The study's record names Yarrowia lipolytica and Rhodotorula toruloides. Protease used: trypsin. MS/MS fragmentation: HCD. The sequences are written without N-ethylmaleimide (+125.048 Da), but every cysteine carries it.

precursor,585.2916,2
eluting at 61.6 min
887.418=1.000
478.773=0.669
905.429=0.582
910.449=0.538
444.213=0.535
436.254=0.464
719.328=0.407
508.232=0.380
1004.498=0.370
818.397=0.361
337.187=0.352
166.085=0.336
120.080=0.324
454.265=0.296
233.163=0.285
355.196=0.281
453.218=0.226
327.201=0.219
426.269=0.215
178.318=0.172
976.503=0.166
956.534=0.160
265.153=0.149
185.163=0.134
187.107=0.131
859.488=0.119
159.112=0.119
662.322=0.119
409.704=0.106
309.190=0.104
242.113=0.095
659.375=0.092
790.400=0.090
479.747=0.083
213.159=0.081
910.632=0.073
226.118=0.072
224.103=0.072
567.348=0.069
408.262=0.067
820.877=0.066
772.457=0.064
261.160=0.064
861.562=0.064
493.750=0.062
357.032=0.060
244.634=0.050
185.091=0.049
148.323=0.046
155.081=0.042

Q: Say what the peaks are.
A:
887.418,b9-H2O
905.429,b9
444.213,b9-H2O^2+
719.328,b7
508.232,b4
1004.498,b10
818.397,b8
166.085,y1
120.080,F immonium
453.218,b9^2+
976.503,a10
265.153,y2
187.107,internal-VS
159.112,internal-VS-CO
409.704,b8^2+
790.400,a8
493.750,b10-H2O^2+
155.081,internal-PG

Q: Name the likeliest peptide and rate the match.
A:
  RMGYPGGVSVF, probability 99%

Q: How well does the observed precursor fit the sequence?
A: The theoretical value, m/z 585.2922, yields a relative error of -1.1 ppm.

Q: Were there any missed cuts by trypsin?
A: 1 altogether: after R1.